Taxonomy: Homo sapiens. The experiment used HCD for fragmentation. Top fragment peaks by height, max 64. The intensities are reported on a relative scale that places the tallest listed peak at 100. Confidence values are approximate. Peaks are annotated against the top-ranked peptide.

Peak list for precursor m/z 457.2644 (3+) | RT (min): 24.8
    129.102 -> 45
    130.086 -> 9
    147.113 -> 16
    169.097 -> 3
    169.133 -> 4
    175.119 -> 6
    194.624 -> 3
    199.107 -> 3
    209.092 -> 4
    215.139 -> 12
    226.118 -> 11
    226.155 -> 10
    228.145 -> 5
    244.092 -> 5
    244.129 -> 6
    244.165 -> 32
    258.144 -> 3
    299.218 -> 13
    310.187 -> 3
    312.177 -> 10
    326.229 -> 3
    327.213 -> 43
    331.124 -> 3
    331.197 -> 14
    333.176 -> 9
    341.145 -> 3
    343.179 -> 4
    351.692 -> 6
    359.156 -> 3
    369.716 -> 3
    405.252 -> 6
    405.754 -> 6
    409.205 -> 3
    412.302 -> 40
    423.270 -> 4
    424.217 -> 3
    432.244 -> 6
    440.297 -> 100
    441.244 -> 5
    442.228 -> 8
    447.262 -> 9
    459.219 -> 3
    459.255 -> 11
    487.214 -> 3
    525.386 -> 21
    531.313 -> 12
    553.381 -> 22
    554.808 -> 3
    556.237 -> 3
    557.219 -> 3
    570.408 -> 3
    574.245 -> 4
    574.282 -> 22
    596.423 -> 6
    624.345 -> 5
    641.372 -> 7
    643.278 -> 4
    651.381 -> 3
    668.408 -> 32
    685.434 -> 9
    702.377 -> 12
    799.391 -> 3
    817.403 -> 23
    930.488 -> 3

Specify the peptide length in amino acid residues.
12 amino acid residues.

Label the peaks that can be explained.
| m/z | ion |
|---|---|
| 129.102 | y1-H2O |
| 130.086 | y1-NH3 |
| 147.113 | y1 |
| 226.155 | y2-H2O |
| 228.145 | b2 |
| 244.092 | int(DQ) |
| 244.129 | int(DK) |
| 244.165 | y2 |
| 299.218 | a3 |
| 310.187 | b3-NH3 |
| 327.213 | b3 |
| 331.124 | int(DQS) |
| 331.197 | y3 |
| 343.179 | y6-NH3++ |
| 351.692 | y6++ |
| 359.156 | int(DKD) |
| 409.205 | y7++ |
| 412.302 | a4 |
| 423.270 | b4-NH3 |
| 440.297 | b4 |
| 441.244 | y4-H2O |
| 442.228 | y4-NH3 |
| 447.262 | b8-H2O++ |
| 459.219 | int(KDQS) |
| 459.255 | y4 |
| 487.214 | int(DKDQ) |
| 525.386 | a5 |
| 553.381 | b5 |
| 554.808 | b10-H2O++ |
| 574.282 | y5 |
| 651.381 | b6-NH3 |
| 668.408 | b6 |
| 702.377 | y6 |
| 799.391 | y7-H2O |
| 817.403 | y7 |
| 930.488 | y8 |

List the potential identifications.
RAVLIDKDQSPK
Confidence: 0.99
Runners-up: n/a

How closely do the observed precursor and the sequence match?
m/z (calc) = 457.2648; error = -0.8 ppm.

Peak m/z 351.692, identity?
Assignment for m/z 351.692: y6++, i.e. the last 6 residues (KDQSPK), charge 2+.